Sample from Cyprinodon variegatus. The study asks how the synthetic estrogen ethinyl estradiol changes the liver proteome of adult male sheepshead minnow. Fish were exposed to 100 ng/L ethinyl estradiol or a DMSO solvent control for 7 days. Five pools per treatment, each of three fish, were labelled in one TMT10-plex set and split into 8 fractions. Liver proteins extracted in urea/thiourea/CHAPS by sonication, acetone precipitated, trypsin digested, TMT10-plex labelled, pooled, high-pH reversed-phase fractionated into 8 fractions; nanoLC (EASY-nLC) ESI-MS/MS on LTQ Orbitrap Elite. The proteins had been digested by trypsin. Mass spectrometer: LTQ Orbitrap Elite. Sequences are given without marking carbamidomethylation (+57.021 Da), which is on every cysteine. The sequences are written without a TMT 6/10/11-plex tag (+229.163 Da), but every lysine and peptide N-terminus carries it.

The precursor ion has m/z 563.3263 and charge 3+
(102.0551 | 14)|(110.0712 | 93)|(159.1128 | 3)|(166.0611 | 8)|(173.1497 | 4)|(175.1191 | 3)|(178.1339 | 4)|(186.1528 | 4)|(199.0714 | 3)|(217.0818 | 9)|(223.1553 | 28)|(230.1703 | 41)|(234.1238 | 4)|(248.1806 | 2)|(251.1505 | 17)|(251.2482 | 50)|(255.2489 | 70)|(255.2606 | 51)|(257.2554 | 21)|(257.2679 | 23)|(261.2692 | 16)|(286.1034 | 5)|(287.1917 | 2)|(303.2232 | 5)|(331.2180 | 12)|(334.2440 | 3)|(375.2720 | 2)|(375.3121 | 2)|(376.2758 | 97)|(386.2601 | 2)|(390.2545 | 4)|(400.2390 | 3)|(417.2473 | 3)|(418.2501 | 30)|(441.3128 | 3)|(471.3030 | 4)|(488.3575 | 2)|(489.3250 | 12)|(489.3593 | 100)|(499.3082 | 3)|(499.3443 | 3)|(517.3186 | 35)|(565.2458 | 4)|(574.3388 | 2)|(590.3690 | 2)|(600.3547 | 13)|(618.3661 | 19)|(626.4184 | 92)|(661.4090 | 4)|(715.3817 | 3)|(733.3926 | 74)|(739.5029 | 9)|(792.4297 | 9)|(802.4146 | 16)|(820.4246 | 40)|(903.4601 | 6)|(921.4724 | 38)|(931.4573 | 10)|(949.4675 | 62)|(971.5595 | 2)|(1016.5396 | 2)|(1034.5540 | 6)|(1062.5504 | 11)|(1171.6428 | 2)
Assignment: TSVTDSEIHIK 0.99
Backbone bonds with an ion: 10 of 10
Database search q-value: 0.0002
Taxon: Cyprinodon variegatus
Order not shown by the fragments: none
Annotated peaks:
ion	m/z
imm. E	102.06
imm. H	110.07
int(TD-H2O)	199.07
int(TD)	217.08
int(IH-CO)	223.16
intact tag	230.17
int(IH)	251.15
a1	303.22
b1	331.22
y1	376.28
a2	390.25
b2-H2O	400.24
b2	418.25
a3	489.33
y2	489.36
b3-H2O	499.31
b3	517.32
a4	590.37
b4-H2O	600.35
b4	618.37
y3	626.42
b5-H2O	715.38
b5	733.39
y4	739.50
a6	792.43
b6-H2O	802.41
b6	820.42
a7	921.47
b7-H2O	931.46
b7	949.47
a8	1034.55
b8	1062.55
y8	1171.64